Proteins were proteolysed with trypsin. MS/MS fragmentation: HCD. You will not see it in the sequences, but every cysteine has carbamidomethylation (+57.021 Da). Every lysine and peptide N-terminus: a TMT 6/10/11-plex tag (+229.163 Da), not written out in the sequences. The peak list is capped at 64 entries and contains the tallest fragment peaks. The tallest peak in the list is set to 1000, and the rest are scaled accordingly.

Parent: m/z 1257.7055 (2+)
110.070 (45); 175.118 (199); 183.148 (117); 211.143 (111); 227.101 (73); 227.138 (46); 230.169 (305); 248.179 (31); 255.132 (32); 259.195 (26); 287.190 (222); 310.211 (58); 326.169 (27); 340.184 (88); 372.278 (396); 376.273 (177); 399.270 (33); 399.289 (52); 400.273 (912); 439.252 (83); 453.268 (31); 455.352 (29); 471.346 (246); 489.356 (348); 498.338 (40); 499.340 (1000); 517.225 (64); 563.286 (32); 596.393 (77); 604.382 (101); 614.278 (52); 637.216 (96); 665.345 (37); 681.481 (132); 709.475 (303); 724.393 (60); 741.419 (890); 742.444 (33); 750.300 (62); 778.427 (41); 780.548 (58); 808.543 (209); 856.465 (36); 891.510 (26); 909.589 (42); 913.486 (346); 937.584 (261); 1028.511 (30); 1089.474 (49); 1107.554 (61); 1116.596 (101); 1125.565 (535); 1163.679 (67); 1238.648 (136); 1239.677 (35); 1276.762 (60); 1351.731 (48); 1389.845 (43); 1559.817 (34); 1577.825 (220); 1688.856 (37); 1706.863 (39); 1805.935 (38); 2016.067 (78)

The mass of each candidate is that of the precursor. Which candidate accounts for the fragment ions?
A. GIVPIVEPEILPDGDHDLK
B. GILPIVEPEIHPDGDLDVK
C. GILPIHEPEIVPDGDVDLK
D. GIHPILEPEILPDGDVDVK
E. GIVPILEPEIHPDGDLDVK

Answer: A

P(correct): 0.99
Peaks accounted for:
110.070 imm(H)
183.148 internal PI-CO
211.143 internal PI
227.101 internal EP
230.169 intact tag
259.195 a(1)
287.190 b(1)
310.211 internal IVP
326.169 internal VEP
340.184 internal PEI
372.278 a(2)
376.273 y(1)
400.273 b(2)
439.252 internal PIVE
453.268 internal PEIL
471.346 a(3)
489.356 y(2)
499.340 b(3)
596.393 b(4)
604.382 y(3)
637.216 internal PDGDHD
665.345 internal PIVEPE
681.481 a(5)
709.475 b(5)
780.548 a(6)
808.543 b(6)
856.465 y(5)
909.589 a(7)
913.486 y(6)
937.584 b(7)
1028.511 y(7)
1107.554 y(8)-H2O
1125.565 y(8)
1163.679 b(9)
1238.648 y(9)
1276.762 b(10)
1351.731 y(10)
1389.845 b(11)
1559.817 y(12)-H2O
1577.825 y(12)
1688.856 y(13)-H2O
1706.863 y(13)
1805.935 y(14)
2016.067 y(16)